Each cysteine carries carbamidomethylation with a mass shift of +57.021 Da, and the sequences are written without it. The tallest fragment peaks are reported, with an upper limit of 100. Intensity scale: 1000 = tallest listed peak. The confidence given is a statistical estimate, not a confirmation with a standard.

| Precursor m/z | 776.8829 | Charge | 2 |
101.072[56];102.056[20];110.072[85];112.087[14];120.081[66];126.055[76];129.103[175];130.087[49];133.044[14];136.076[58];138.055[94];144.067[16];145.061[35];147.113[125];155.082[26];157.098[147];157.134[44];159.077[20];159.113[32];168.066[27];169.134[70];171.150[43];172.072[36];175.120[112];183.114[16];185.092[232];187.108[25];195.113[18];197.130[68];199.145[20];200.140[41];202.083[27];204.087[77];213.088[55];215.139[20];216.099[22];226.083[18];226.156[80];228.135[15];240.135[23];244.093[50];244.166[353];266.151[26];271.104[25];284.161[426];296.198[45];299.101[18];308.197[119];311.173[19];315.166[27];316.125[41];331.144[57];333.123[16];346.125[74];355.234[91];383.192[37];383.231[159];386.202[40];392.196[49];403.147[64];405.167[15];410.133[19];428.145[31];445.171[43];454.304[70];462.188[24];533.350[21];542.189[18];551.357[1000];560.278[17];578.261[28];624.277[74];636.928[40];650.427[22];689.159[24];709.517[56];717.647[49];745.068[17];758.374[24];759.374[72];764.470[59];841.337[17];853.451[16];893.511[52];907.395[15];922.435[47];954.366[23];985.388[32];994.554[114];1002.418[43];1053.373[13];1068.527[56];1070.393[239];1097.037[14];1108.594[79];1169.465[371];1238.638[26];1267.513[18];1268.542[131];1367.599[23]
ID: SGGNENTENVPPLPK, 99%
Modified residues: none | Theoretical neutral mass: 1551.7529 Da | Intensity explained: 38% | Bond coverage: 12 of 14 | Protein: Flagellar attachment zone protein 1 conserved domain-containing protein (1F7.250, Q586D0) | Position in protein: 43-57 | Stretches of unproven order: S1-G2, P12-L13
Assignments:
y1: 147.113
y2: 244.166
y4: 454.304
y5: 551.357
y6: 650.427
y7: 764.470
y8: 893.511
y9: 994.554
y10: 1108.594
b2: 145.061
b3: 202.083
b4: 316.125
b5: 445.171
b10: 1002.418
y1-18: 129.103
y1-17: 130.087
y2-18: 226.156
b4-17: 299.101
b5-17: 428.145
b6-17: 542.189
b10-17: 985.388
internal PPL: 308.197
internal NVP: 311.173
imm(E): 102.056

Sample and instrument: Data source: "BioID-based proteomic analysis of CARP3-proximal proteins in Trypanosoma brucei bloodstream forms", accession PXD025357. The analysed material came from Trypanosoma brucei. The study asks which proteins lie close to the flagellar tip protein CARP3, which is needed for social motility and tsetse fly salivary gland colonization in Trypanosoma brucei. Sample details: material: cells; time: bloodstream form. Proteins were digested with trypsin. The measurements were made on Q Exactive. Fragments with a clear isotope pattern were recalculated as singly charged ions.